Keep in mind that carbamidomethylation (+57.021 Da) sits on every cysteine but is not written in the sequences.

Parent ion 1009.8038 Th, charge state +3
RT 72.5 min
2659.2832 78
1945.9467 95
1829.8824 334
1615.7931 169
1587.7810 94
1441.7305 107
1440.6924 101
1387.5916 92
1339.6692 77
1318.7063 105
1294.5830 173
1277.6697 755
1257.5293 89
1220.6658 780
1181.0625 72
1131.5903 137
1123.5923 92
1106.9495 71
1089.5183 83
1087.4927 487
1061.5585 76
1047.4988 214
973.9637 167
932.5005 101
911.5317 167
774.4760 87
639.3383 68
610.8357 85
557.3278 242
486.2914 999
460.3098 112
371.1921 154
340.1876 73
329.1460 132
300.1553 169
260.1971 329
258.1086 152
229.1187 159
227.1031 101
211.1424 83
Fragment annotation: 260.20 y2 | 460.31 y4 | 774.48 y7 | 911.53 y8 | 1123.59 y10 | 1220.67 y11 | 610.84 y11^2 | 1277.67 y12 | 639.34 y12^2 | 371.19 b4 | 300.16 int(ALD)
Peptide candidates:
* AALDAGCNYFNGGEFYGPPDHNSLTVLK: very likely
PTMs: only the fixed ones | Molecular formula: C135H195N35O43S | Theoretical neutral mass: 3026.3869 Da | Matched intensity: 37% | Cleavages seen: 8 of 27 | From protein: NADP-dependent oxidoreductase domain-containing protein (SMACR_00351, A0A8S8ZF76) | Position in protein: 37-64 | Taxon: Sordaria macrospora | Residues whose order the peaks leave open: A1-D4, A5-Y16, P19-D20, N22-L24, T25-V26, L27-K28

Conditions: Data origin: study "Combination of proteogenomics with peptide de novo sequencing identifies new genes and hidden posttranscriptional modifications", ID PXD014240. Taxon: Sordaria macrospora. Sample details: strain: R19027 (wild type); genotype: wild type; genome: PRJNA391581; material: mycelium; time: 7 days; medium: BMM liquid medium; method: trypsin digestion, pH 8. The proteins underwent trypsin digestion.